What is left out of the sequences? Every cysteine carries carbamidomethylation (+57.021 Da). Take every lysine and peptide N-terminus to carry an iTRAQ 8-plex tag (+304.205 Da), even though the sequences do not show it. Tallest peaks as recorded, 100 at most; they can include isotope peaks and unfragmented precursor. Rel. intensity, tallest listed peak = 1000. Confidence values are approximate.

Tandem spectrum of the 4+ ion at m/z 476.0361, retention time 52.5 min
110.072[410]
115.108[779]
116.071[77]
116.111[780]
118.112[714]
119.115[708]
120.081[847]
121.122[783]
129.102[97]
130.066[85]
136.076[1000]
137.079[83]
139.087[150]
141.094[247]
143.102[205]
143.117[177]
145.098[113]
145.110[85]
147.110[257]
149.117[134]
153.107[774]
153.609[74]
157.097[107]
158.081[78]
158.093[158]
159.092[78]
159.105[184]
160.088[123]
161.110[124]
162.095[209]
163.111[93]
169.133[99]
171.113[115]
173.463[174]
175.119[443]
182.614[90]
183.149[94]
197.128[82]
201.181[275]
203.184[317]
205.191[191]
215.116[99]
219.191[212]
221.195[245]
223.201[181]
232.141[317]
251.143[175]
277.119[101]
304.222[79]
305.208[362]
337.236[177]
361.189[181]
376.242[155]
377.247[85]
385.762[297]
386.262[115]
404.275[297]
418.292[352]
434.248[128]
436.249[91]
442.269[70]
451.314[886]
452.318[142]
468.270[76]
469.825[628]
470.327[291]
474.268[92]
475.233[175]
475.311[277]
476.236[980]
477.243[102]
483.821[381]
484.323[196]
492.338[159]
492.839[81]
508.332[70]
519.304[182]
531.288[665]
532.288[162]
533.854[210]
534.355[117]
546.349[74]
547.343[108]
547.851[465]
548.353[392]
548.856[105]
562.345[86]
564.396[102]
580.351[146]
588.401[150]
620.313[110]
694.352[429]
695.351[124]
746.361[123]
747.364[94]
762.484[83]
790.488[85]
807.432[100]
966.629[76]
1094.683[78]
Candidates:
* LVRPPVQIYGIEGR, 99%
Formula: C80[13C]7H145N24[15N]O22 | Calculated mass: 1900.1201 Da | Error: -2.5 ppm | Explained intensity: 42% | Cleavages seen: 11 of 13 | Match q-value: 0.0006 | Precursor neutral mass: 1900.115 Da | Order taken from the database: V2-R3, P5-V6
Marked peaks: [(115.108, "reporter"), (116.111, "reporter"), (118.112, "reporter"), (119.115, "reporter"), (121.122, "reporter"), (136.076, "imm Y"), (137.079, "imm Y isotope"), (158.093, "y1-NH3"), (175.119, "y1"), (215.116, "y2-NH3"), (232.141, "y2"), (337.236, "b3++"), (361.189, "y3"), (385.762, "b4++"), (386.262, "b4++ isotope"), (418.292, "b1"), (474.268, "y4"), (483.821, "b6++"), (484.323, "b6++ isotope"), (531.288, "y5"), (532.288, "y5 isotope"), (547.851, "b7++"), (548.353, "b7++ isotope"), (548.856, "b7++ 2nd isotope"), (694.352, "y6"), (695.351, "y6 isotope"), (807.432, "y7"), (966.629, "b6"), (1094.683, "b7")]

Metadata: This sample is of Sus scrofa domesticus origin. Weaned piglets were fed a control diet (1.31% lysine), a lysine-deficient diet (0.83%), or a lysine-deficient diet followed by rescue with the control level, to test whether satellite cells and the mTORC1 pathway mediate lysine-driven muscle growth. Longissimus dorsi muscle from day 28 was analysed by 8-plex iTRAQ proteomics, with the three diet groups multiplexed in each run. Conditions of this sample: run type: fraction series; strain: Duroc x Landrace x Large White crossbred; material: longissimus dorsi skeletal muscle; multiplexed diets: control (1.31% lysine), lysine deficiency (0.83% lysine), lysine rescue, pooled reference; fraction: 14. Proteolytic enzyme: trypsin. Spectra were recorded on Orbitrap Fusion using HCD fragmentation.